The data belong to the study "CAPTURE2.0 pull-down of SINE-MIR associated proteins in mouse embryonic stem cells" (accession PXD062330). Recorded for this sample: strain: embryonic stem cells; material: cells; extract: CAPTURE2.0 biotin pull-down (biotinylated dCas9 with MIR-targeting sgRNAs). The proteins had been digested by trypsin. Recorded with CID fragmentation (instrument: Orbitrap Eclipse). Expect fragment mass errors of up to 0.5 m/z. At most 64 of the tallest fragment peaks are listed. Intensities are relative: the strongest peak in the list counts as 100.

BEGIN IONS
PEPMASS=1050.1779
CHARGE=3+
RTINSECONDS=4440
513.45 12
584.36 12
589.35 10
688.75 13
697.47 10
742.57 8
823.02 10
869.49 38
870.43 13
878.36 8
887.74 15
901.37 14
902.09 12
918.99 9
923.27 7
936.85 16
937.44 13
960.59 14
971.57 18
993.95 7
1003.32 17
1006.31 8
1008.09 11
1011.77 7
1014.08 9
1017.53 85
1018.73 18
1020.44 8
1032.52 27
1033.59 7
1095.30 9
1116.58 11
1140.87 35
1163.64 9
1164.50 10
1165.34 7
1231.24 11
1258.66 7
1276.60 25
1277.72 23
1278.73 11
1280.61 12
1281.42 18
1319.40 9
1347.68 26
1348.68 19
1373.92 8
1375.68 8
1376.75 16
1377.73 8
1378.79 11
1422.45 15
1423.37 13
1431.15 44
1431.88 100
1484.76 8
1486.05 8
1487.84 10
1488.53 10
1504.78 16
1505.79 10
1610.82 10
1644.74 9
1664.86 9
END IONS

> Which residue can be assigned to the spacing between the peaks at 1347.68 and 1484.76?
The observed gap, 137.08, agrees with the residue mass of histidine (H), 137.06.

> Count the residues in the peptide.
Length: 27 residues.

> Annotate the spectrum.
y5 = 589.35, y9 = 960.59, y10 = 1017.53, y11 = 1116.58, y12 = 1276.60, y13 = 1347.68, y14 = 1484.76, y15 = 1644.74, y15++ = 823.02, y18++ = 993.95, y20++ = 1140.87, y26++ = 1431.88, b3 = 513.45, b4 = 584.36, b5 = 697.47, b7 = 869.49, b8 = 1032.52, b9 = 1163.64, b11 = 1376.75, b12 = 1504.78, b13 = 1664.86, b14++ = 901.37, b15++ = 937.44, b18++ = 1095.30, b21++ = 1231.24, b22++ = 1280.61, b24++ = 1373.92, b25++ = 1431.15, y12-H2O = 1258.66, b16-H2O++ = 1008.09, b26++ or b12-NH3 = 1487.84, b7 M+1 = 870.43, y10 M+1 = 1018.73, b8 M+1 = 1033.59, y13 M+1 = 1348.68, b11 M+1 = 1377.73, b12 M+1 = 1505.79

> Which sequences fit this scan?
[TMT6plex]-GLLALGDYMNVQC[Carbamidomethyl]HAC[Carbamidomethyl]VGGTNVGEDIR [99%]